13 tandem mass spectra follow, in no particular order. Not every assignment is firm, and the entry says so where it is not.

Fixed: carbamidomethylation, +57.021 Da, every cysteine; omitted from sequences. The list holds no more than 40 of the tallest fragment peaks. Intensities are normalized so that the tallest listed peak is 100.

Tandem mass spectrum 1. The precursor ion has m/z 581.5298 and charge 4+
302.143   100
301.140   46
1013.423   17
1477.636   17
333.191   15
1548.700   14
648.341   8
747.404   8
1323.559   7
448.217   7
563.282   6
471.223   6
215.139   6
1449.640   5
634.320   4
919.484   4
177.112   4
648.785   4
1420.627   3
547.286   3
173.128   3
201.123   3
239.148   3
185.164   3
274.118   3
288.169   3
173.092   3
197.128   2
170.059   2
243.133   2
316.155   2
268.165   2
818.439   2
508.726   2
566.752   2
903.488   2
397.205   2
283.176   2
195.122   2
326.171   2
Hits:
1. ATLVCTITDFYPGVVTVDWK with a calcium ion in place of two protons (+37.947 Da); the site is not settled: 0.90
Annotation: 173.092 (b_2), 268.165 (b_3-H2O), 316.155 (y_5-NH3++), 333.191 (y_2), 448.217 (y_3), 547.286 (y_4), 648.341 (y_5), 747.404 (y_6), 903.488 (y_8), 1013.423 (b_9), 1323.559 (b_11), 1420.627 (b_12), 1449.640 (a_13), 1477.636 (b_13)

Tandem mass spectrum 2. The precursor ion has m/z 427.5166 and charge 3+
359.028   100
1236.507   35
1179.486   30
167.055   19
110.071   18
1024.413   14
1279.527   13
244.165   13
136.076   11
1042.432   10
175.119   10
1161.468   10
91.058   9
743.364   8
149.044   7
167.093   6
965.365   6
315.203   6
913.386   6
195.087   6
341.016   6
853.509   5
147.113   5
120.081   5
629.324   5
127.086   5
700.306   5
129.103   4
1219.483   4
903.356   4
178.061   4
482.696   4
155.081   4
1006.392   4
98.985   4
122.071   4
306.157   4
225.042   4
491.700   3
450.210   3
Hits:
1. THEAQIQEMR + a calcium ion in place of two protons (+37.947 Da) (site open): 0.90
Taxon: Rattus norvegicus
Annotation: 110.071 (Imm-H), 175.119 (y_1), 306.157 (y_2), 913.386 (y_7), 1024.413 (y_8-H2O), 1042.432 (y_8), 1161.468 (y_9-H2O), 1179.486 (y_9)

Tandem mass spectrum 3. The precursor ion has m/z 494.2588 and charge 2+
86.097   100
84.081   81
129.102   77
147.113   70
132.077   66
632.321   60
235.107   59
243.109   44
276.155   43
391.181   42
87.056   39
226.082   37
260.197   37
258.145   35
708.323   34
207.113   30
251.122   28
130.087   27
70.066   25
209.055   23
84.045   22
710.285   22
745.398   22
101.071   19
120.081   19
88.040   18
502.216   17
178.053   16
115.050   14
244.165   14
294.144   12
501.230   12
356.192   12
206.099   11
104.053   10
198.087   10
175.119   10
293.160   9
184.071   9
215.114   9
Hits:
1. NQILQN(+0.98)EK: 0.99
Taxon: Rattus norvegicus
Annotation: 84.045 (Imm-E-H2O), 84.081 (Imm-K-NH3), 86.097 (Imm-L/I), 87.056 (a_1), 101.071 (Imm-Q), 129.102 (y_1-H2O), 130.087 (y_1-NH3), 147.113 (y_1), 215.114 (a_2), 226.082 (b_2-NH3), 243.109 (b_2), 251.122 (y_4-H2O++), 258.145 (y_2-H2O), 276.155 (y_2), 356.192 (b_3), 391.181 (y_3), 501.230 (y_4-H2O), 502.216 (y_4-NH3), 632.321 (y_5)

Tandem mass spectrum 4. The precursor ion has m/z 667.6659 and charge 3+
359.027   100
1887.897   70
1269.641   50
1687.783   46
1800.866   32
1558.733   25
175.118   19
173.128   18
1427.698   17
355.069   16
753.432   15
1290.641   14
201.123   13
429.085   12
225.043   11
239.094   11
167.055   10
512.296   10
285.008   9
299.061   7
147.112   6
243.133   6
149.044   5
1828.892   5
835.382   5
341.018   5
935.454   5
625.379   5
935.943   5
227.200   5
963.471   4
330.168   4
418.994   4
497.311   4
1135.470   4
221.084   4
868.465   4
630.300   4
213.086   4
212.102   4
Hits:
1. ISIEMHGTLEDQLSHLR and a sodium ion in place of a proton (+21.982 Da), position not fixed by the fragments: 0.90
Taxon: Rattus norvegicus
Annotation: 173.128 (a_2), 175.118 (y_1), 201.123 (b_2), 243.133 (internal IE), 330.168 (internal SIE), 512.296 (y_4), 625.379 (y_5), 753.432 (y_6), 835.382 (y_14-H2O++), 868.465 (y_7), 935.454 (y_16-H2O++), 935.943 (y_16-NH3++), 1290.641 (y_11), 1427.698 (y_12), 1558.733 (y_13), 1687.783 (y_14), 1800.866 (y_15), 1887.897 (y_16)

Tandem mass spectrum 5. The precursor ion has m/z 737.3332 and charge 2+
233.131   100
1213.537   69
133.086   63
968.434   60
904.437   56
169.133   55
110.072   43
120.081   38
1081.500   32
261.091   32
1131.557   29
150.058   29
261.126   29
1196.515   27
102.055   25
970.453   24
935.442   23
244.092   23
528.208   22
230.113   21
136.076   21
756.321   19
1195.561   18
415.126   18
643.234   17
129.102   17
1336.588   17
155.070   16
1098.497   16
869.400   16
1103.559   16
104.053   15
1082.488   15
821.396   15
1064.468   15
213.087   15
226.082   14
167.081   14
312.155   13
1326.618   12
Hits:
1. M(+15.99)LDQTLLDLNEM with a sodium ion in place of a proton (+21.982 Da); the site is not settled: 0.90
Taxon: Rattus norvegicus
Annotation: 102.055 (Imm-E), 104.053 (Imm-M), 150.058 (y_1), 230.113 (internal QT), 233.131 (a_2), 244.092 (internal DQ), 261.091 (y_2-H2O), 261.126 (b_2), 312.155 (b_3-CH4SO), 643.234 (y_5), 756.321 (y_6), 869.400 (y_7), 904.437 (b_8-CH4SO), 968.434 (b_8), 970.453 (y_8), 1098.497 (y_9), 1131.557 (b_10-CH4SO), 1195.561 (b_10), 1196.515 (y_10-NH3), 1213.537 (y_10), 1326.618 (y_11)

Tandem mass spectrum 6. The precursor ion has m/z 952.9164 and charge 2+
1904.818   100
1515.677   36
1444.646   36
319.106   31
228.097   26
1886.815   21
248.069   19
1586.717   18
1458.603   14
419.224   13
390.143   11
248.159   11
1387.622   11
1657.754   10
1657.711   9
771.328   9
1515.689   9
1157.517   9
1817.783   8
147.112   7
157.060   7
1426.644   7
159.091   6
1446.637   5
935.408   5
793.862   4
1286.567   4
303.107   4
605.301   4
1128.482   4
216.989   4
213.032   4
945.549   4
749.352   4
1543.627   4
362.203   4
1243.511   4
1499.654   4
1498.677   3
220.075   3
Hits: not identified

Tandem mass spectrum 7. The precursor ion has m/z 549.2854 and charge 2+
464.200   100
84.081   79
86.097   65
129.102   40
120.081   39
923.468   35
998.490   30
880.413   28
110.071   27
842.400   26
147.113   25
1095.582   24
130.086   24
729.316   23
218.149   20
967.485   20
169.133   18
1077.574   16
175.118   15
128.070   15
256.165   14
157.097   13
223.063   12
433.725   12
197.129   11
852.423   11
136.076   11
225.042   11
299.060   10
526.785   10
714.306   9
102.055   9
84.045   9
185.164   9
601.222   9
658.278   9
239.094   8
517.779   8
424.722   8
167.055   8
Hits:
1. VGVLAASMEAK with a sodium ion in place of a proton (+21.982 Da) (unlocalised): 0.90
Taxon: Rattus norvegicus
Annotation: 84.081 (Imm-K-NH3), 86.097 (Imm-L/I), 129.102 (a_2), 130.086 (y_1-NH3), 147.113 (y_1), 157.097 (b_2), 218.149 (y_2), 256.165 (b_3), 658.278 (y_6), 729.316 (y_7), 842.400 (y_8), 852.423 (a_9), 880.413 (b_9), 923.468 (y_9-H2O), 998.490 (y_10)

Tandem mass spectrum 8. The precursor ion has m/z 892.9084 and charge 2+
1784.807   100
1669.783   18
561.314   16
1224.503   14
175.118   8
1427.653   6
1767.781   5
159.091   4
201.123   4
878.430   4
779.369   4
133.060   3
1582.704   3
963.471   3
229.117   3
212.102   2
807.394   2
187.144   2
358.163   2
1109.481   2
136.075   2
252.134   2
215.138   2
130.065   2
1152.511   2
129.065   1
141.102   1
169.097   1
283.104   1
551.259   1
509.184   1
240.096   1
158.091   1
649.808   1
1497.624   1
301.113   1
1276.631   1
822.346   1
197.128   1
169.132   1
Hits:
1. DLEEALEMGVDWSLR + a sodium ion in place of a proton (+21.982 Da) (site open): 0.90
Taxon: Rattus norvegicus
Annotation: 158.091 (y_1-NH3), 159.091 (Imm-W), 175.118 (y_1), 201.123 (a_2), 229.117 (b_2), 358.163 (b_3), 509.184 (b_4), 561.314 (y_4), 822.346 (b_7), 963.471 (y_8), 1109.481 (b_10), 1224.503 (b_11), 1276.631 (y_11), 1427.653 (y_12), 1497.624 (b_13), 1669.783 (y_14), 1784.807 (precursor)

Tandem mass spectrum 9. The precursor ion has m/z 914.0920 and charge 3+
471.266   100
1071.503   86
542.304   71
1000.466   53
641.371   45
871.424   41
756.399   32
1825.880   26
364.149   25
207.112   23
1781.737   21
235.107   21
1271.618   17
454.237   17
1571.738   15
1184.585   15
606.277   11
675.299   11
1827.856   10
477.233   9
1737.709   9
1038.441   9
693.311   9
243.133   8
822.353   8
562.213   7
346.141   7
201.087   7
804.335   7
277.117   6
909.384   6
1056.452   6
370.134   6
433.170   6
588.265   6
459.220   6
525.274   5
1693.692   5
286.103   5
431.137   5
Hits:
1. SFELESESFIGN(+0.98)GASIAEDDVAPAQR: 0.90
Taxon: Rattus norvegicus
Annotation: 201.087 (internal AE), 207.112 (a_2), 235.107 (b_2), 243.133 (internal EL), 277.117 (internal FE), 346.141 (b_3-H2O), 364.149 (b_3), 431.137 (internal AEDD), 454.237 (y_4-NH3), 459.220 (b_4-H2O), 471.266 (y_4), 477.233 (b_4), 525.274 (y_5-NH3), 542.304 (y_5), 588.265 (b_5-H2O), 606.277 (b_5), 641.371 (y_6), 675.299 (b_6-H2O), 693.311 (b_6), 756.399 (y_7), 804.335 (b_7-H2O), 822.353 (b_7), 871.424 (y_8), 909.384 (b_8), 1000.466 (y_9), 1038.441 (b_9-H2O), 1056.452 (b_9), 1071.503 (y_10), 1184.585 (y_11), 1271.618 (y_12), 1571.738 (y_16)

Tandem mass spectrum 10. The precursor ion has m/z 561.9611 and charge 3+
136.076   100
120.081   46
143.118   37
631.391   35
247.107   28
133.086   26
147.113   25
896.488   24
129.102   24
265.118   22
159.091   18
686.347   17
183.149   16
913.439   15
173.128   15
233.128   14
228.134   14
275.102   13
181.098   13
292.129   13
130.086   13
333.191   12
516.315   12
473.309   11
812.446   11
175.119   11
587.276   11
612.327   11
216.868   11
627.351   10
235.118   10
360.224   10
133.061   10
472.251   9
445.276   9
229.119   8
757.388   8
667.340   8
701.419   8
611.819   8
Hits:
1. GIYQSLEGAVQAGQLK, carrying a sodium ion in place of a proton (+21.982 Da) at an undetermined site: 0.40
2. ETNLESLPLVDTHSK via the M+1 peak: 0.10
Another sequence also explains some of the peaks.
Annotation (best match): 129.102 (y_1-H2O), 130.086 (y_1-NH3), 136.076 (Imm-Y), 143.118 (a_2), 147.113 (y_1), 228.134 (internal GAV), 445.276 (y_4), 516.315 (y_5), 611.819 (y_12++), 627.351 (y_6-NH3), 667.340 (y_13-NH3++), 757.388 (y_14++)

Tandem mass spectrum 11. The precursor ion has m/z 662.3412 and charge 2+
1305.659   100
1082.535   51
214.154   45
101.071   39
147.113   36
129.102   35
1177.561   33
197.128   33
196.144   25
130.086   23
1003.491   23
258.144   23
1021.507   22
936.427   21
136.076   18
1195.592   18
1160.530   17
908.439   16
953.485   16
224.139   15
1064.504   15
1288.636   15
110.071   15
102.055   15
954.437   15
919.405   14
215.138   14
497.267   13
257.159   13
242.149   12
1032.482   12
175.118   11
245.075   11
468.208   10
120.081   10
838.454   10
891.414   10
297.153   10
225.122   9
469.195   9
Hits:
1. QLEDELVSLQK + a sodium ion in place of a proton (+21.982 Da) (site open): 0.90
Taxon: Rattus norvegicus
Annotation: 101.071 (a_1), 102.055 (Imm-E), 129.102 (y_1-H2O), 130.086 (y_1-NH3), 147.113 (y_1), 214.154 (a_2), 224.139 (b_2-H2O), 225.122 (b_2-NH3), 242.149 (b_2), 245.075 (internal ED), 257.159 (y_2-H2O), 258.144 (y_2-NH3), 468.208 (b_4-H2O), 469.195 (b_4-NH3), 838.454 (y_7), 919.405 (b_8-NH3), 936.427 (b_8), 953.485 (y_8), 1032.482 (b_9-NH3), 1064.504 (y_9-H2O), 1082.535 (y_9), 1160.530 (b_10-NH3), 1177.561 (b_10)

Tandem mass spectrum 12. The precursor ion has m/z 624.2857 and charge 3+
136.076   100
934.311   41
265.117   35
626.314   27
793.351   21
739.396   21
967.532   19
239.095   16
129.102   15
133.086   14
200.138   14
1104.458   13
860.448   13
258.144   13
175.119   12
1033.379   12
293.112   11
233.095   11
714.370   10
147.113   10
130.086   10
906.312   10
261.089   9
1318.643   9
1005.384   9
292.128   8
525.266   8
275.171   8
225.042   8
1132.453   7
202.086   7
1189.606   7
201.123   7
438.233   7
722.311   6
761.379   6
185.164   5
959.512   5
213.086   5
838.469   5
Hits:
1. YEMEETEVVITSYQK with a sodium ion in place of a proton (+21.982 Da) (unlocalised): 0.90
Taxon: Rattus norvegicus
Annotation: 129.102 (y_1-H2O), 130.086 (y_1-NH3), 136.076 (Imm-Y), 147.113 (y_1), 233.095 (internal EM-CO), 258.144 (y_2-NH3), 261.089 (internal EM), 265.117 (a_2), 275.171 (y_2), 292.128 (internal YQ), 293.112 (b_2), 438.233 (y_3), 525.266 (y_4), 626.314 (y_5), 739.396 (y_6), 838.469 (y_7), 906.312 (a_7), 934.311 (b_7), 1005.384 (a_8), 1033.379 (b_8), 1104.458 (a_9), 1132.453 (b_9), 1189.606 (y_10), 1318.643 (y_11)

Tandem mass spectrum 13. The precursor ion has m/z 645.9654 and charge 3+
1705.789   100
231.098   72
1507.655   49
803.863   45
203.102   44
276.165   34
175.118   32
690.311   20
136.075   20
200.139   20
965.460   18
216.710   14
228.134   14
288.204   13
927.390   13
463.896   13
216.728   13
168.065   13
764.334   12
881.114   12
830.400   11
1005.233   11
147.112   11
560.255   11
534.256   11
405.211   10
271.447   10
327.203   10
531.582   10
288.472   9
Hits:
1. TEVVETTQVYTEEETR, carrying a sodium ion in place of a proton (+21.982 Da) at an undetermined site: 0.90
Taxon: Rattus norvegicus
Annotation: 136.075 (Imm-Y), 175.118 (y_1), 200.139 (internal QV-CO), 203.102 (a_2), 228.134 (internal QV), 231.098 (b_2), 276.165 (y_2), 405.211 (y_3), 534.256 (y_4), 764.334 (y_6), 803.863 (y_13++), 927.390 (y_7), 1507.655 (y_12), 1705.789 (y_14)

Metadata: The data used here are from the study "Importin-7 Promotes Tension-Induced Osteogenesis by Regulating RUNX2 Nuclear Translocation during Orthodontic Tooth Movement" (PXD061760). This sample is of Rattus norvegicus origin. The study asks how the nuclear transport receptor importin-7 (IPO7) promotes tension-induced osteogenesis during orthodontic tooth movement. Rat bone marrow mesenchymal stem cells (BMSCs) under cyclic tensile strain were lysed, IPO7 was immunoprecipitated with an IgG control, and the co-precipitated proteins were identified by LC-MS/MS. The digesting enzyme was trypsin. Measurements were performed with Q Exactive as the instrument. Note that fragments of known charge are reported as if singly charged.